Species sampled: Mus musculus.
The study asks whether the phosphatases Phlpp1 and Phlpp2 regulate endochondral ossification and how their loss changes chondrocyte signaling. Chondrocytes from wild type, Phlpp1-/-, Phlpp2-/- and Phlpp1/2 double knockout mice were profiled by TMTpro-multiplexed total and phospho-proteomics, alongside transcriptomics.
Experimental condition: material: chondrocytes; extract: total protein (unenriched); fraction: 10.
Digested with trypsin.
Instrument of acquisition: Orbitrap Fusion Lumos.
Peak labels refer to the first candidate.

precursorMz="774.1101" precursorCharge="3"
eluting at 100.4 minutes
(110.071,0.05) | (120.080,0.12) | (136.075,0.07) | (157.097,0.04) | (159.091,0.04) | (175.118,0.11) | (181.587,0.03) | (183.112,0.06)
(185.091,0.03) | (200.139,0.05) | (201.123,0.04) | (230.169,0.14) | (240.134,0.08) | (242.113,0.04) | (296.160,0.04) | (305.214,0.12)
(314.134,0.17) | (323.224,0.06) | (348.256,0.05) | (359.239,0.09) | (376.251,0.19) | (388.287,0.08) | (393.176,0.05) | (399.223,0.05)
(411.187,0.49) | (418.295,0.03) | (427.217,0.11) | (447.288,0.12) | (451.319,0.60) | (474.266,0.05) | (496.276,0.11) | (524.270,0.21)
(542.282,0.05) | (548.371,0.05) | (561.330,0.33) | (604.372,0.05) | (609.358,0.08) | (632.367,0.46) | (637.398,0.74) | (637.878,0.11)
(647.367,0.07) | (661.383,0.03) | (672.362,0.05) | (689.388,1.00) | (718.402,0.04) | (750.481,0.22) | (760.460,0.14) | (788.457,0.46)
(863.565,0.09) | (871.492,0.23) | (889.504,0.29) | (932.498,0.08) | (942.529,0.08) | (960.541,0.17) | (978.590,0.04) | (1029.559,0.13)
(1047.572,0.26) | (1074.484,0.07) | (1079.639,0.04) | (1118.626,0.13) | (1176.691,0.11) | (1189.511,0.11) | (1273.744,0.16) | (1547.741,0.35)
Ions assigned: 451.319 (y1); 637.398 (y2); 750.481 (y3); 863.565 (y4); 978.590 (y5); 1079.639 (y6); 1176.691 (y7); 1273.744 (y8); 376.251 (b1); 447.288 (b2); 561.330 (b3); 632.367 (b4); 689.388 (b5); 788.457 (b6); 889.504 (b7); 960.541 (b8); 1047.572 (b9); 672.362 (b5-NH3); 871.492 (b7-H2O); 942.529 (b8-H2O); 1029.559 (b9-H2O); 348.256 (a1); 604.372 (a4); 760.460 (a6); 157.097 (internal GV); 183.112 (internal VT-H2O); 185.091 (internal SP); 201.123 (internal VT); 296.160 (internal PPT); 314.134 (internal PTD); 411.187 (internal PPTD); 427.217 (internal PTDL); 524.270 (internal PPTDL); 159.091 (imm(W)); 305.214 (tag ion)
Candidate sequences:
- [TMTpro]-AANAGVTASPPTDLIWK[TMTpro] (confident, 99%)
Elemental formula: C93[13C]14H172N22[15N]4O30 | Theoretical neutral mass: 2319.3084 Da | Precursor error: +0.0 ppm | Explained intensity: 76% | Backbone bonds with an ion: 16 of 16 | Source protein: Lamin-B1 (Lmnb1, P14733) | Protein positions: 501-517 | Species: Mus musculus | Precursor neutral mass: 2319.308 Da | Cleavage: one end was not made by the enzyme | Order taken from the database: none